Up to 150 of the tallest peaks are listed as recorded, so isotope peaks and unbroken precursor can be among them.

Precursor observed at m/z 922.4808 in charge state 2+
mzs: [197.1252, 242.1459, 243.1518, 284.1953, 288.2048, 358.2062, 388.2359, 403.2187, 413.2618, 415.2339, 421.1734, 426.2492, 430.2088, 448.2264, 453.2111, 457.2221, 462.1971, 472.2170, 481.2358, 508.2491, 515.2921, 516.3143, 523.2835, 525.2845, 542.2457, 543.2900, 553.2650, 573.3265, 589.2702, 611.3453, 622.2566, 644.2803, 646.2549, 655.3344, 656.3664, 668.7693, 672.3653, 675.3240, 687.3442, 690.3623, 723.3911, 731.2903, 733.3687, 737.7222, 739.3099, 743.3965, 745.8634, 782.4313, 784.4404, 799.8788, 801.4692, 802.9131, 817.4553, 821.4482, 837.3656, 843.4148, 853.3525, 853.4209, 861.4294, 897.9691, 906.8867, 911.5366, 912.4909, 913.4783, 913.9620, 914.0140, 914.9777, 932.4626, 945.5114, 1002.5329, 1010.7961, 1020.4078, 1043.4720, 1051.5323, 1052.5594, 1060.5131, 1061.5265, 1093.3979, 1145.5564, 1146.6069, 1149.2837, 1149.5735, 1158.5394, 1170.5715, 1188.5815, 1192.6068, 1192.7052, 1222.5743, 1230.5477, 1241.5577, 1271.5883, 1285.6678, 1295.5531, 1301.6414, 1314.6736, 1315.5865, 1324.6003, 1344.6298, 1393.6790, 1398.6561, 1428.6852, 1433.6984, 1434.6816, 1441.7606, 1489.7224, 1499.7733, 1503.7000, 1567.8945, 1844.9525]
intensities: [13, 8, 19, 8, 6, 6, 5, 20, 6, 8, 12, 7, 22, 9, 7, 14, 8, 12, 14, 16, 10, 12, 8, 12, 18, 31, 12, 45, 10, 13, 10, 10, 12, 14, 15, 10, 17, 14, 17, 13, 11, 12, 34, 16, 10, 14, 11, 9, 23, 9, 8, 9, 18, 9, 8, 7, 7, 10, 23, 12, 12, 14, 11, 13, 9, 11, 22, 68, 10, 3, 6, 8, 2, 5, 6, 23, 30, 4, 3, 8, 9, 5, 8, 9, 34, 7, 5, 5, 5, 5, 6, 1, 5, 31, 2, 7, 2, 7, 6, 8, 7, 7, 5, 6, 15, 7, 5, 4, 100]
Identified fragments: 242.1459 (b2+), 288.2048 (y2+), 415.2339 (int(LGML)), 430.2088 (int(QLGM)), 516.3143 (y4+), 525.2845 (b5-H2O+), 543.2900 (b5+), 573.3265 (y5+), 733.3687 (y6+), 784.4404 (b7+), 843.4148 (y7-H2O+), 861.4294 (y7+), 912.4909 (b8+), 913.4783 (precursor-H2O++), 913.9620 (precursor-NH3++), 932.4626 (y8+), 1060.5131 (y9+), 1170.5715 (y10-H2O+), 1188.5815 (y10+), 1301.6414 (y11+), 1489.7224 (y13+)
Sequence: LQLGMLQQAQC[Carbamidomethyl]GLDLR
Confidence in the match: firm, 99%
Mods: carbamidomethylation on C11; Calculated mass: 1842.9444 Da; Matched intensity: 32%; Bond coverage: 11 of 15; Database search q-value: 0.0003; Source protein: Sushi-repeat-containing protein SRPX (Srpx, Q9R0M3); Protein's organism: Mus musculus; Neutral mass: 1842.947 Da; Order not shown by the fragments: L1-Q2, G4-M5, L13-D14, L15-R16

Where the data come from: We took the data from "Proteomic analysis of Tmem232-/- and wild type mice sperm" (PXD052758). The biological material was derived from Mus musculus. Experimental condition: material: sperm from caudal epididymis; time: 8 weeks old; multiplexed genotypes: Tmem232 knockout and wild type. Digestion was done with trypsin. Instrument: timsTOF Pro. These are deconvoluted peaks, so an ion of higher charge, the precursor included, can appear at its 1+ m/z.